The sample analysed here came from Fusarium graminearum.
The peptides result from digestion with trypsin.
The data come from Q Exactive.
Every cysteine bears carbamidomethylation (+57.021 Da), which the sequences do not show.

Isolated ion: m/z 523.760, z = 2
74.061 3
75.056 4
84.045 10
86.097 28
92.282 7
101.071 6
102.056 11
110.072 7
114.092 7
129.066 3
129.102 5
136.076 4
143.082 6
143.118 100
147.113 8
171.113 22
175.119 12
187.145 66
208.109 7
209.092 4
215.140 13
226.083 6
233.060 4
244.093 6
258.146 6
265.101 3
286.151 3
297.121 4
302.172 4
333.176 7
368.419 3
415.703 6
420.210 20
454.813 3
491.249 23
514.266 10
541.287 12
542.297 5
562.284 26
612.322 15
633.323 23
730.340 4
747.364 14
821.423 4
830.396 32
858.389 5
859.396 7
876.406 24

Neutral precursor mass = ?
That works out to 1045.505 Da: (m/z − 1.00728) × 2.

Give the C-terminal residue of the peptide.
Residue: lysine (K).

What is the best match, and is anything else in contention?
GIENAAASGEK, 99%

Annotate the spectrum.
147.113 = y1, 333.176 = y3, 420.210 = y4, 491.249 = y5, 562.284 = y6, 633.323 = y7, 747.364 = y8, 876.406 = y9, 171.113 = b2, 129.102 = y1-H2O, 258.146 = y2-H2O, 730.340 = y8-NH3, 858.389 = y9-H2O, 143.118 = a2, 143.082 = int AA, 226.083 = int EN-H2O, 244.093 = int EN, 84.045 = E-H2O immonium, 86.097 = L/I immonium, 102.056 = E immonium

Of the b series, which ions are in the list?
b2.